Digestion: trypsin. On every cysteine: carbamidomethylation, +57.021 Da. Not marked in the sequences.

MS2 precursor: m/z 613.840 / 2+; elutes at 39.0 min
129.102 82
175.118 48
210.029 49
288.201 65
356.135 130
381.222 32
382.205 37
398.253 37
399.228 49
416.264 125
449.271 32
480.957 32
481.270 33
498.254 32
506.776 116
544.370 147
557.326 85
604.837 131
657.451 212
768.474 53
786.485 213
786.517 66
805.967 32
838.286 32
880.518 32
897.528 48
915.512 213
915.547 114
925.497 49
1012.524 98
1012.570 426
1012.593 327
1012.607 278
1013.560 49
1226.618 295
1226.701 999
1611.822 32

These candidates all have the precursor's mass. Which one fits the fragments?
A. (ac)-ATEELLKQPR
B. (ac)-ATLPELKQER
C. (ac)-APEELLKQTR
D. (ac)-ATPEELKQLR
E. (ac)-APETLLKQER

(ac)-ATPEELKQLR, listed as D. Matched b and y fragment ions: 3 for A, 3 for B, 2 for C, 8 for D and 3 for E.

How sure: 0.99
Peak labels:
m/z 175.118: y1
m/z 288.201: y2
m/z 416.264: y3
m/z 657.451: y5
m/z 786.485: y6
m/z 915.512: y7
m/z 1012.570: y8
m/z 557.326: y9++
m/z 398.253: y3-H2O
m/z 399.228: y3-NH3
m/z 768.474: y6-H2O
m/z 897.528: y7-H2O
m/z 604.837: precursor-H2O++